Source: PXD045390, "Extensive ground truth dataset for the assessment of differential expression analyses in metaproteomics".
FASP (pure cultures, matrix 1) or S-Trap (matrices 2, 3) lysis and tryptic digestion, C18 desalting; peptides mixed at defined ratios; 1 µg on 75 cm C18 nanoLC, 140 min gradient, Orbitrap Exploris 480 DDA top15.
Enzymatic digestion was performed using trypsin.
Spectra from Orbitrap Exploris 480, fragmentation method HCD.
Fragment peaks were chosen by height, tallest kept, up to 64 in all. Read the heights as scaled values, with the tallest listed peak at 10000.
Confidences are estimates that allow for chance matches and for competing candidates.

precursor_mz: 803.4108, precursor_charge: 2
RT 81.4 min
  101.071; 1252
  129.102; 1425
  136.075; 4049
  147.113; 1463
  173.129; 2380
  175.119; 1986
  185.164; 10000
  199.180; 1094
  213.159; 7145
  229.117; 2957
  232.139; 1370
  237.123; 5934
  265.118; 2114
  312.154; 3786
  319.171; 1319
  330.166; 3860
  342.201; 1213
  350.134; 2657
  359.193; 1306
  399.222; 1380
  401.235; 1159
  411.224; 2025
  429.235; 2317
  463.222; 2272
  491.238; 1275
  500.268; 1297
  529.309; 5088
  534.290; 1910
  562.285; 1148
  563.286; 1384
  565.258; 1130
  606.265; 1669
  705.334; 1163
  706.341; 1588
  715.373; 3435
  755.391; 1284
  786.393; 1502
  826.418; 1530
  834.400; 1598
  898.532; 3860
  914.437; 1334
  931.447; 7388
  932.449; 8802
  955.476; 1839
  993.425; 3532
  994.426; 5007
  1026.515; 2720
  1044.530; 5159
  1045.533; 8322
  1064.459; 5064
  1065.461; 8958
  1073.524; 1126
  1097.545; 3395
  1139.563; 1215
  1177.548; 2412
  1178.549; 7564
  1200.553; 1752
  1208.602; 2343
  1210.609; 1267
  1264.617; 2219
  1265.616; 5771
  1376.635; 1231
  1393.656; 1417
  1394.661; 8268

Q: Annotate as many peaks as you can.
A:
y1	175.119
y3	319.171
y5	529.309
y7	715.373
y9	931.447
y10	1044.530
y12	1264.617
y13	1393.656
b2	213.159
b3	342.201
b4	399.222
b5	562.285
y10-18	1026.515
y13-17	1376.635
b7-18	786.393
a2	185.164
a5	534.290
int(LES-18)	312.154
int(LES)	330.166
int(EGY)	350.134
imm. Y	136.075

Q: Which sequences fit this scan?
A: IVEGYLESGEPLGSR, 99%

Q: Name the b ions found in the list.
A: b2, b3, b4 and b5.

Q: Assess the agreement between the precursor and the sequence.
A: Computed m/z 803.4096, giving +1.5 ppm error.

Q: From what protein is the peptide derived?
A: Heat-inducible transcription repressor HrcA (hrcA, Q1MMD0, Rhizobium johnstonii), residues 26 to 40; the same sequence is also encoded elsewhere (other genes: 1).

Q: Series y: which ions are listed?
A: y1, y3, y5, y7, y9, y10, y12 and y13.